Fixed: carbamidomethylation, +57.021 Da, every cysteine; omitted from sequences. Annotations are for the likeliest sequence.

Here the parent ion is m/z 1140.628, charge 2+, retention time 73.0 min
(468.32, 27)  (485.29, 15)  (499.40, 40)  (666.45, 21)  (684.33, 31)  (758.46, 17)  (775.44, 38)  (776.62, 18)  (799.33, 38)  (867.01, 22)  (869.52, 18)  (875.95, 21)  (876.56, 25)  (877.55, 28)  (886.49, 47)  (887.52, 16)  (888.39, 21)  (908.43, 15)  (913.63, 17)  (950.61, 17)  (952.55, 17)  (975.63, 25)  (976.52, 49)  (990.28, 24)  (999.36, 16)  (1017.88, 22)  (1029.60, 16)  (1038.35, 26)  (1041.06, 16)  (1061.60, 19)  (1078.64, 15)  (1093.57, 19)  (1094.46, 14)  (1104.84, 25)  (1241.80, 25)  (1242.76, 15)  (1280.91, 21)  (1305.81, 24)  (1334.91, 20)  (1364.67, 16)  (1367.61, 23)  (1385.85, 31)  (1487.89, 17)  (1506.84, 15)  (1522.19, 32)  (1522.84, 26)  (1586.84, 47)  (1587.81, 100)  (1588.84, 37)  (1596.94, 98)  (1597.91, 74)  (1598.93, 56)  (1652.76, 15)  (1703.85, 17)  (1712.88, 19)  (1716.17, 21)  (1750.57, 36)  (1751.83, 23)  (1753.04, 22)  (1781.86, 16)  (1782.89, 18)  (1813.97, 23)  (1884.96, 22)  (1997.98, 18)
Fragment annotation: y7 at 758.46, y8 at 886.49, y11 at 1241.80, y13 at 1385.85, y15 at 1596.94, y15^2 at 799.33, y19^2 at 999.36, b5 at 468.32, b7 at 684.33, b10 at 952.55, b15 at 1522.84, y8-NH3 at 869.52, y19-H2O^2 at 990.28, b7-H2O at 666.45, b9-H2O at 877.55, y8+i at 887.52, y11+i at 1242.76, y15+i at 1597.91
Top hit: SPVLATDPNGSELIQNTLGLLK (confidence 90%)
Theoretical neutral mass: 2279.2373 Da; Share of listed intensity explained: 33%; Cleavages seen: 8 of 21; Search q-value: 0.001; From protein: Pumilio/PUF RNA binding protein 1 (TCDM_01241, V5BV90); Position in protein: 153-174; Precursor neutral mass: 2279.241 Da; Order taken from the database: S1-V3, L4-A5, T6-D7, P8-N9, E12-I14, N16-K22

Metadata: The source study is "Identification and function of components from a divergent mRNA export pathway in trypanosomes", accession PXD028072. Taxon: Trypanosoma cruzi Dm28c. The sample: strain: Dm28c; genotype: wild type. Proteins were digested with trypsin. Instrument = LTQ Orbitrap XL ETD. Expect fragment mass errors of up to 0.5 m/z.